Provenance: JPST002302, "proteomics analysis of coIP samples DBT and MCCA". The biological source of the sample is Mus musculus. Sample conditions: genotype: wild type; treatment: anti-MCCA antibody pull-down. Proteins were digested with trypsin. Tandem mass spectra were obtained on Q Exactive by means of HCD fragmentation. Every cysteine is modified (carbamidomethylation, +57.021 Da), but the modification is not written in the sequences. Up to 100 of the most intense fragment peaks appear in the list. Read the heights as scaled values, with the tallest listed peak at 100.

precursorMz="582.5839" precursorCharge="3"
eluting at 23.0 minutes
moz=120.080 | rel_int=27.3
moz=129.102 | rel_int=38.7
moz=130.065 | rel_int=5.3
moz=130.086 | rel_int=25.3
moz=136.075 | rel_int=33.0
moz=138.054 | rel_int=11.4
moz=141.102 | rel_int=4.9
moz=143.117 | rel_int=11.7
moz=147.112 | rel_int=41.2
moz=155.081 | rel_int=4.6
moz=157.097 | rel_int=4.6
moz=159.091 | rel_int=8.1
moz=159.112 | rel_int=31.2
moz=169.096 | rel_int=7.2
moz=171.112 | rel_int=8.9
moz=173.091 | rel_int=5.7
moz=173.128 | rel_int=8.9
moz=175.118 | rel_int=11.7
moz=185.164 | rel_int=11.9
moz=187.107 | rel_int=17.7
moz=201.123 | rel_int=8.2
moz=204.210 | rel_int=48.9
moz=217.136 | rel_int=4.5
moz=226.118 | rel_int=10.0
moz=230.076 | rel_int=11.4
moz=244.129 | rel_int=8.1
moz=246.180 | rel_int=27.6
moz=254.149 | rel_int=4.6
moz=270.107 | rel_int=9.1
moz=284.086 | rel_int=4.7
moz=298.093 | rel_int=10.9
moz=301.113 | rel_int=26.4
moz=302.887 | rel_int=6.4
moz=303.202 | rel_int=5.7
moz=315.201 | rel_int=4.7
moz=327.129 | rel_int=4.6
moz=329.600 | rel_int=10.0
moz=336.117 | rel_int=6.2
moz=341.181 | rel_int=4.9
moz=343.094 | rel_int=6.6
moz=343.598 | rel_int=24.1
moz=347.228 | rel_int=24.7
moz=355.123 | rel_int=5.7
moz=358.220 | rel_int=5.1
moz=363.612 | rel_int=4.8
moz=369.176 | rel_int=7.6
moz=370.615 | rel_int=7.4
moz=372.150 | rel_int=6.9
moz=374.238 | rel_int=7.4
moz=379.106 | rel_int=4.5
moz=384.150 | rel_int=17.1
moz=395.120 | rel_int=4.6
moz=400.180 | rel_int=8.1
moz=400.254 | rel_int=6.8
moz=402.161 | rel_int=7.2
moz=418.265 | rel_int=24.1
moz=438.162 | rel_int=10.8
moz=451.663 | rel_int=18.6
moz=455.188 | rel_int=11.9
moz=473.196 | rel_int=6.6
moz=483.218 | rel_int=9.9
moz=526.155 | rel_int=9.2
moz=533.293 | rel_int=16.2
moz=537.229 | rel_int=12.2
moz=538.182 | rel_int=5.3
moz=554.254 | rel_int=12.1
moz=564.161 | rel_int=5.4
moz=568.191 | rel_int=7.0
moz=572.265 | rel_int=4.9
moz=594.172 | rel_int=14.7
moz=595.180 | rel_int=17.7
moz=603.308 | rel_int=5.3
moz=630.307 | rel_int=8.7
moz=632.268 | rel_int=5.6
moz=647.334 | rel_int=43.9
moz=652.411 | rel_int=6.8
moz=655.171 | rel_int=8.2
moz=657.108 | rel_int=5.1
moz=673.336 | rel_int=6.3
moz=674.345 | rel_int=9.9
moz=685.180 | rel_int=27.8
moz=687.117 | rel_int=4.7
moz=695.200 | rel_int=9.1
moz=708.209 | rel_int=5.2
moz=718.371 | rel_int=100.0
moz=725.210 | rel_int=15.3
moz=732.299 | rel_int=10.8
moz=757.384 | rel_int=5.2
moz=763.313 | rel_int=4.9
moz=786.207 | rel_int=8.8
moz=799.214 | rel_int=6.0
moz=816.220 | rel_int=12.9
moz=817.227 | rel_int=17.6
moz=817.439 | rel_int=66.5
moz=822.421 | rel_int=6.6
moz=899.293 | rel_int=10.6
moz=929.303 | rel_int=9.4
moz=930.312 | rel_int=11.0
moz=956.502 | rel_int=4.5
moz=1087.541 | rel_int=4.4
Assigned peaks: y(1) at 147.11 | y(2) at 246.18 | y(3) at 347.23 | y(4) at 418.27 | y(5) at 533.29 | y(6) at 647.33 | y(7) at 718.37 | y(8) at 817.44 | b(2) at 187.11 | b(3) at 244.13 | b(6) at 685.18 | b(7) at 816.22 | b(8) at 929.30 | y(1)-18 at 129.10 | y(1)-17 at 130.09 | y(4)-18 at 400.25 | y(4)-17(2+) at 201.12 | y(6)-17 at 630.31 | b(2)-18 at 169.10 | b(3)-18 at 226.12 | a(2) at 159.11 | int AND at 301.11 | int ANDA at 372.15 | int VAND at 400.18 | int NDAT at 402.16 | b(8) M+1 at 930.31
Best candidate: VSGVECMIVANDATVK, carrying an iron(III) ion in place of three protons (+52.911 Da) at an undetermined site
ID confidence: strong
Lower-ranked matches: n/a
Source protein: Methylcrotonoyl-CoA carboxylase beta chain, mitochondrial (Mccc2, Q3ULD5); Precursor neutral mass: 1744.730 Da